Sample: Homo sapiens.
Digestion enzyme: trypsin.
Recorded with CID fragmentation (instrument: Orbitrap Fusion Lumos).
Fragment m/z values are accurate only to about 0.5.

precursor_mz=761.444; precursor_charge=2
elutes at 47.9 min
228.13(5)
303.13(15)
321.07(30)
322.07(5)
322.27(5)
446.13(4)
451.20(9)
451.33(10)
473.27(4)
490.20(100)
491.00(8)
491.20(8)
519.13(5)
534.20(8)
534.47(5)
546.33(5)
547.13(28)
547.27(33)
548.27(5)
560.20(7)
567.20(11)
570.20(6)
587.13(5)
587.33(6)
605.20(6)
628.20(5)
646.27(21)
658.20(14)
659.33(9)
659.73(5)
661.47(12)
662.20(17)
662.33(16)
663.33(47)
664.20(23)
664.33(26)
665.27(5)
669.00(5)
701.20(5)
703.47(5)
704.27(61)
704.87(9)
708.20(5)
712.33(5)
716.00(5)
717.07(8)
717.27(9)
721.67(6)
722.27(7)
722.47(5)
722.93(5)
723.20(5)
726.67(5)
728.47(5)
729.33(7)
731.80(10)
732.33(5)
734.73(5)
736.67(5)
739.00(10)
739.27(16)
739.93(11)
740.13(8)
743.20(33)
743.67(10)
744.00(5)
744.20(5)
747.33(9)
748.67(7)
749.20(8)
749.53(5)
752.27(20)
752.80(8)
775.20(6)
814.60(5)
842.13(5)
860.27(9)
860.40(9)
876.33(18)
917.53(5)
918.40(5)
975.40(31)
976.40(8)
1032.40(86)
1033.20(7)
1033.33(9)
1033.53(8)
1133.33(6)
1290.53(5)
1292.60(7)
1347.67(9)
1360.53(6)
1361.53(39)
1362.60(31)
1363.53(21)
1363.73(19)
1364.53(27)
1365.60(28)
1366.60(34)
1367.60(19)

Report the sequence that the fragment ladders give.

The precursor is at m/z 761.444, its charge is 2+, and its neutral mass is 1520.873 Da.

Reading from the C-terminal end, the y series starts at water plus a proton (19.018):
y ion 490.20: +471.18 = an unresolved gap
y ion 605.20: +115.00 = D
y ion 662.20: +57.00 = G
y ion 876.33: +214.13 = possibly D + V, or L/I + T (order not shown)
y ion 975.40: +99.07 = V
From the final y ion to the whole peptide (MH+): 546.48 = possibly E + L/I, or N + Q, after taking off the terminal +304.21 (order not shown)

b series, N-terminal residue first, counted from a proton (1.007):
b ion 547.27: +546.26 = possibly E + L/I, or N + Q, after taking off the terminal +304.21 (order not shown)
b ion 646.27: +99.00 = V
b ion 747.33: +101.06 = T
b ion 860.40: +113.07 = L/I
b ion 917.53: +57.13 = G
b ion 1032.40: +114.87 = D
b ion 1347.67: +315.27 = possibly E + W (order not shown)
From the last b ion up to MH+ less water: 156.20 = R

The steps fix (546.26 Da)VTLGD(315.27 Da)R, where a mass stands for residues that they leave open. Each L may be isoleucine.

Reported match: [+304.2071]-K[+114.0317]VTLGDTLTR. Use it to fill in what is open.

546.26 Da is [+304.2071]-K[+114.0317], whose residues add up to 546.334.
315.27 Da is TLT, whose residues add up to 315.179.
Total: 1520.873 Da calculated, 1520.873 Da from the precursor.

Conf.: 0.90
Annotated peaks: {"490.20": "y4", "1032.40": "b6", "547.27": "b1", "975.40": "y9", "646.27": "b2", "752.27": "precursor-H2O^2", "876.33": "y8", "662.20": "y6", "303.13": "y5^2", "567.20": "b7^2", "1347.67": "b9", "860.40": "b4", "747.33": "b3", "976.40": "y9+i", "1033.20": "b6+i", "729.33": "b3-H2O", "605.20": "y5", "519.13": "a1", "628.20": "b2-H2O", "587.13": "y5-H2O", "548.27": "b1+i", "917.53": "b5"}